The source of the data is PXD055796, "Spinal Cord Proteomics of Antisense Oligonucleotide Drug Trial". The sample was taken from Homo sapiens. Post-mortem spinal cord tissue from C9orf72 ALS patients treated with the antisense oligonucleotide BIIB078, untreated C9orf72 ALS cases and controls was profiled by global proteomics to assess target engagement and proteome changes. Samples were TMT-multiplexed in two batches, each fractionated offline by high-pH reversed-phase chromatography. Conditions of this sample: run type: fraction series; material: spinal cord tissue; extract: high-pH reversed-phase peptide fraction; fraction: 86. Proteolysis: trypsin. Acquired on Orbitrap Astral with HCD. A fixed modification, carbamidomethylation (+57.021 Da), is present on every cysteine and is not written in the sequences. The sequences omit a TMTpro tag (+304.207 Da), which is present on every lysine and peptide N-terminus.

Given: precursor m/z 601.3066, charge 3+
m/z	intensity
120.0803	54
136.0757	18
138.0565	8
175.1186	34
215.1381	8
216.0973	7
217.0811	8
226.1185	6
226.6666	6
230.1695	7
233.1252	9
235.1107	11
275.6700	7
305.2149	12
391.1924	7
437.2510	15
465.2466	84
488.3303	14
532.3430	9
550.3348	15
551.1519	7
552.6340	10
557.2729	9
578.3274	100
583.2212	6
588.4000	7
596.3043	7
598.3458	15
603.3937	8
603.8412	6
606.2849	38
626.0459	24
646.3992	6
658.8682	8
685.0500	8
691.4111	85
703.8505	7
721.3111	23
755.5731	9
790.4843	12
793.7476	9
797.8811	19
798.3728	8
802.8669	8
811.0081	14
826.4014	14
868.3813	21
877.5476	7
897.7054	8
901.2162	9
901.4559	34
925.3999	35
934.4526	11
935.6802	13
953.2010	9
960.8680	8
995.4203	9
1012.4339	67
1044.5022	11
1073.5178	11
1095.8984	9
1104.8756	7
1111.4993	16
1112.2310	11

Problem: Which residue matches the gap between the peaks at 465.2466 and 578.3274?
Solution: The interval measures 113.0808 and matches leucine or isoleucine (L/I), residue mass 113.0841.

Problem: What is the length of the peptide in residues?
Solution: The peptide has 13 residues.

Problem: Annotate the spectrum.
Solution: 578.3274 [b2] | 691.4111 [b3] | 465.2466 [b1] | 1012.4339 [y9] | 120.0803 [immonium F] | 606.2849 [y5] | 925.3999 [y8] | 175.1186 [y1] | 901.4559 [p++] | 721.3111 [y6] | 868.3813 [y7] | 1111.4993 [y10] | 437.2510 [a1] | 550.3348 [a2] | 305.2149 [cleaved tag] | 790.4843 [b4] | 217.0811 [internal SE] | 391.1924 [y3] | 216.0973 [internal SQ]

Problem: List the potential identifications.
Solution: CLLVSGFDSQSER
Reliability: 0.99

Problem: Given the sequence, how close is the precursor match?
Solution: Calculated m/z: 601.3073; error: -1.2 ppm.

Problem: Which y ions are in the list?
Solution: y1, y3, y5, y6, y7, y8, y9 and y10.